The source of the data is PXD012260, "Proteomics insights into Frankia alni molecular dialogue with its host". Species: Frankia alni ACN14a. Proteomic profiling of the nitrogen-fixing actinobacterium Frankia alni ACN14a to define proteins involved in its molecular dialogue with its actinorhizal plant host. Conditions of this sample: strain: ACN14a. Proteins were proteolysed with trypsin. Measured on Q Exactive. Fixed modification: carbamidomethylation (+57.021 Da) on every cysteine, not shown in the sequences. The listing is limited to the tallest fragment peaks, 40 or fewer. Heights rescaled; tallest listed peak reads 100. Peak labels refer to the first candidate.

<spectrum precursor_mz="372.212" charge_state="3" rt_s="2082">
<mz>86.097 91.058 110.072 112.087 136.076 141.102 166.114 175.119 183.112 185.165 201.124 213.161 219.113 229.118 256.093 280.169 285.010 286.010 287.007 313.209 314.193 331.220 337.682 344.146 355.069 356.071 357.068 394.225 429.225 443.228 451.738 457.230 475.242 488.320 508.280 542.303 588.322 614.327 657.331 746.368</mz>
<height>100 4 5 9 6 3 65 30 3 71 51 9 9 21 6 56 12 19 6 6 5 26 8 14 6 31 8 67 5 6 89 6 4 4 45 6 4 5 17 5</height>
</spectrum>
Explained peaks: {"175.119": "y1 +R", "331.220": "y2 +R", "166.114": "y2^2", "280.169": "y4^2 +LD", "337.682": "y5^2 +D", "394.225": "y6^2 +I", "451.738": "y7^2 +D", "508.280": "y8^2 +I", "213.161": "b2 +VI", "313.209": "y2-H2O", "314.193": "y2-NH3", "429.225": "y3-NH3", "542.303": "y4-NH3", "657.331": "y5-NH3", "443.228": "y7-NH3^2", "185.165": "a2", "201.124": "internal-ID-CO", "229.118": "internal-ID", "344.146": "internal-DID", "457.230": "internal-IDID", "86.097": "imm. L/I", "112.087": "imm. R-NH3"}
Sequences that fit:
* VIDIDLDRR | confident, 99%
Mods: none; Monoisotopic mass: 1113.6142 Da; Matched intensity: 84%; Bonds covered: 7 of 8; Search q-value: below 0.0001; Protein's organism: Frankia alni; Precursor neutral mass: 1113.614 Da